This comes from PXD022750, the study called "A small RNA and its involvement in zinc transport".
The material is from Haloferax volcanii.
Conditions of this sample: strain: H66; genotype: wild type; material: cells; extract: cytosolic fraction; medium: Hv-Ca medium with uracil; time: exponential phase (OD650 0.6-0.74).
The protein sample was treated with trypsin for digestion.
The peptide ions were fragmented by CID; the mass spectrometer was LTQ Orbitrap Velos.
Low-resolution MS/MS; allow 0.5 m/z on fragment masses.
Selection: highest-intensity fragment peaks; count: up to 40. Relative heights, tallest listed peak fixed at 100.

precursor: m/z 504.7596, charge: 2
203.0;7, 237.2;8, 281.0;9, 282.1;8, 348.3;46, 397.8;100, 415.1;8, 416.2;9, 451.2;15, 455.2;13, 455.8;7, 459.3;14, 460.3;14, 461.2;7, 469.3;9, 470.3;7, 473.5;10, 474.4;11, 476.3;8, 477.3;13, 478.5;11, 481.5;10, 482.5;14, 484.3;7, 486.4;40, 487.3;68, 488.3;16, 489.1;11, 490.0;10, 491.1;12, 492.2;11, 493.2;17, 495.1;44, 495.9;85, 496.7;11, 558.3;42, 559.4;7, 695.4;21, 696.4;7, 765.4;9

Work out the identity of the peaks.
y_7++ = 397.8; prec-H2O++ = 495.9; y_4 = 487.3; y_6++ = 348.3; y_5 = 558.3; y_6 = 695.4; y_4 isotope = 488.3; b_4 = 451.2; y_8++ = 455.2; y_4-H2O = 469.3; b_7 = 765.4; y_5 isotope = 559.4; y_6 isotope = 696.4

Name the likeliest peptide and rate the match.
VDVHAENPK
Match probability: 0.99

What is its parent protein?
Acyl-CoA thioesterase (JK351_09265, A0A8T5D032), residues 93 to 101 (shared; other genes: 1).

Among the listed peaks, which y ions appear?
y4, y5, y6, y7 and y8.

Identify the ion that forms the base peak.
The ion at m/z 397.8 is y_7++, corresponding to the last 7 residues (VHAENPK), charge 2+.

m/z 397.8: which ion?
m/z 397.8 is labelled y_7++, which refers to the last 7 residues (VHAENPK), charge 2+.